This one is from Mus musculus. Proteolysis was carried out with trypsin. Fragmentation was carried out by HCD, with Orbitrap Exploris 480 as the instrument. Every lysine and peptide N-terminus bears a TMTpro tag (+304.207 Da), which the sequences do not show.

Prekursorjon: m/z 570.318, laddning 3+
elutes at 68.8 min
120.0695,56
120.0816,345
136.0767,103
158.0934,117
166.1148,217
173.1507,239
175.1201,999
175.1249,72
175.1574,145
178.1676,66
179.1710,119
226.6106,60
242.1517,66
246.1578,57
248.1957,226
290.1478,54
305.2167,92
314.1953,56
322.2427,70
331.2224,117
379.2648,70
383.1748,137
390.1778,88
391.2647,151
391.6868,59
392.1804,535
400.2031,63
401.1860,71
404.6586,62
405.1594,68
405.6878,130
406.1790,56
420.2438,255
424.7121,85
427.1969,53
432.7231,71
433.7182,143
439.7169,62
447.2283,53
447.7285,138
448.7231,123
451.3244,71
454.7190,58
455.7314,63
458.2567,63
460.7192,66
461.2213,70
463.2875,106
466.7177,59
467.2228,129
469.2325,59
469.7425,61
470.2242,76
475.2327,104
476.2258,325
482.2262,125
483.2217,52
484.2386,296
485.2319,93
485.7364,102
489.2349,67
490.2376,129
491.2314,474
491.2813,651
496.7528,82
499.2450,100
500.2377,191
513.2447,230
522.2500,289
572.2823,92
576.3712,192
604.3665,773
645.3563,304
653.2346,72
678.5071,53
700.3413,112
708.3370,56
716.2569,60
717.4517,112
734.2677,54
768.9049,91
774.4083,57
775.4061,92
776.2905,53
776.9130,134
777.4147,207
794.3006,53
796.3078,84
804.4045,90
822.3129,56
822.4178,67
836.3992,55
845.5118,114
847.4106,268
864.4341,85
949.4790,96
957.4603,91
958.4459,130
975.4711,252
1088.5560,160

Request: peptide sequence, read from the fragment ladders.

The precursor sits at m/z 570.318 with charge 3+, so the neutral mass is 1707.932 Da.

Reading from the C-terminal end, the y series starts at water plus a proton (19.018):
y1 175.1201: +156.1023 = R
y2 331.2224: +156.1023 = R
y ion 864.4341: +533.2117 = residues left unassigned
The gap from the last y ion to the whole peptide (MH+) is 844.51, which corresponds to residues left unassigned

b-ion ladder, read starting at the N-terminus, from a single proton (1.007):
b1 420.2438: +419.2365 = D with the terminal +304.21
b2 491.2813: +71.0375 = A
b3 604.3665: +113.0852 = L/I
b4 717.4517: +113.0852 = L/I
b5 845.5118: +128.0601 = Q

These steps get as far as DALLQ[533.2117]RR, leaving the gaps open. L stands for leucine or isoleucine, which have the same mass.

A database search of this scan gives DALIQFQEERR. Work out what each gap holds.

FQEE accounts for the 533.2117 gap (calc. 533.212).
The whole peptide comes to 1707.923 Da, against 1707.932 measured.

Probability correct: 0.99
Annotated peaks: 120.0816: imm. F | 158.0934: y1-NH3 | 166.1148: y2²⁺ | 175.1201: y1 | 305.2167: tag ion | 314.1953: y2-NH3 | 331.2224: y2 | 420.2438: b1 | 432.7231: y6²⁺ | 463.2875: a2 | 491.2813: b2 | 496.7528: y7²⁺ | 572.2823: y4-NH3 | 576.3712: a3 | 604.3665: b3 | 645.3563: y10²⁺ | 700.3413: y5-NH3 | 717.4517: b4 | 845.5118: b5 | 847.4106: y6-NH3 | 864.4341: y6 | 975.4711: y7-NH3 | 1088.5560: y8-NH3